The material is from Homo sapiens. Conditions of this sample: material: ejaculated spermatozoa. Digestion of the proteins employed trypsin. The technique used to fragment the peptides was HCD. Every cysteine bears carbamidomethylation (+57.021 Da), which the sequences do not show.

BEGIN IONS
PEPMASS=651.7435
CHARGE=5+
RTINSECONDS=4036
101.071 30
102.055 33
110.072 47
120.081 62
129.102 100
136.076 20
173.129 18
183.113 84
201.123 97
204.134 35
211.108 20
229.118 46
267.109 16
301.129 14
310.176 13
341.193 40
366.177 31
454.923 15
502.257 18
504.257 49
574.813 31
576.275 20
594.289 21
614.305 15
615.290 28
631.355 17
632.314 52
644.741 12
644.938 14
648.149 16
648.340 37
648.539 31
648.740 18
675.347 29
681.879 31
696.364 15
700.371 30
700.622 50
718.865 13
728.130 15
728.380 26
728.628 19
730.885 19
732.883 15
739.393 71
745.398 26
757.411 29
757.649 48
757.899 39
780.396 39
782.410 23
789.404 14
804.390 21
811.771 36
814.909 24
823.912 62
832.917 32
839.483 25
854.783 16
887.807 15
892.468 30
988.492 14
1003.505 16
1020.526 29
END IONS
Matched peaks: 204.13: y2, 341.19: y3, 504.26: y4, 632.31: y5, 745.40: y6, 892.47: y7, 1020.53: y8, 574.81: y9++, 631.36: y10++, 681.88: y11++, 454.92: y11+++, 739.39: y12++, 811.77: y20+++, 854.78: y21+++, 887.81: y22+++, 229.12: b2, 594.29: b5, 789.40: b13++, 832.92: b14++, 129.10: y1-H2O, 615.29: y5-NH3, 1003.51: y8-NH3, 502.26: y8-NH3++, 730.89: y12-NH3++, 211.11: b2-H2O, 310.18: b3-H2O, 576.28: b5-H2O, 675.35: b6-H2O, 804.39: b7-H2O, 780.40: b13-H2O++, 823.91: b14-H2O++, 988.49: b17-H2O++, 102.06: a1, 201.12: a2, 648.34: prec-NH3^5, 267.11: EH internal, 301.13: YH internal, 366.18: VEH internal, 101.07: imm Q, 110.07: imm H, 120.08: imm F, 136.08: imm Y, 648.54: prec-NH3^5 isotope, 648.74: prec-NH3^5 2nd isotope
Peptide candidates: {"EVVEHVEPLRPYESLDTLKQFLQYHGK": 0.99}
PTMs: none | Chemical formula: C149H228N38O44 | Explained intensity: 73% | Bonds covered: 17 of 26 | Precursor neutral mass: 3253.681 Da | Order not fixed by the main ion series: E1-V2, V3-H5, P8-E13, G26-K27